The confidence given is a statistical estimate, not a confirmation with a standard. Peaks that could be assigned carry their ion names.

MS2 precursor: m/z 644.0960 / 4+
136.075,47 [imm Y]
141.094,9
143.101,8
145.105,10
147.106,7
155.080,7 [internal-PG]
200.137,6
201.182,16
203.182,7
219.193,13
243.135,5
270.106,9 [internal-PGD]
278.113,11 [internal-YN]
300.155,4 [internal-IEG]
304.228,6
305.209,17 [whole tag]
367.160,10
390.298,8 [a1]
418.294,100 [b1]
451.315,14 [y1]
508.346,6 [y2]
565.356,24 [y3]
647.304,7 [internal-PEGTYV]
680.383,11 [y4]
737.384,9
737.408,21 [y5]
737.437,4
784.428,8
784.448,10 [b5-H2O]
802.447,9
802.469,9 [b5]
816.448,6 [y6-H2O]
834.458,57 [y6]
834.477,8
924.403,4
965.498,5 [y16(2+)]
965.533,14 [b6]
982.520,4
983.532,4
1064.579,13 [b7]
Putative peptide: (+304.21)-IPEGTYVYNIEGVPGDGGK(+304.21)
P(correct): 0.99
Theoretical neutral mass: 2572.3634 Da
Error: -3.3 ppm
Cleavages seen: 11 of 18
Measured neutral mass: 2572.355 Da
Residues whose order the peaks leave open: P2-E3, G4-T5, Y8-V13

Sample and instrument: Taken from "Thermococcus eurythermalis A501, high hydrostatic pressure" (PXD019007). The sample originates from Thermococcus eurythermalis. Enzyme: trypsin. Instrument for these spectra: TripleTOF 5600.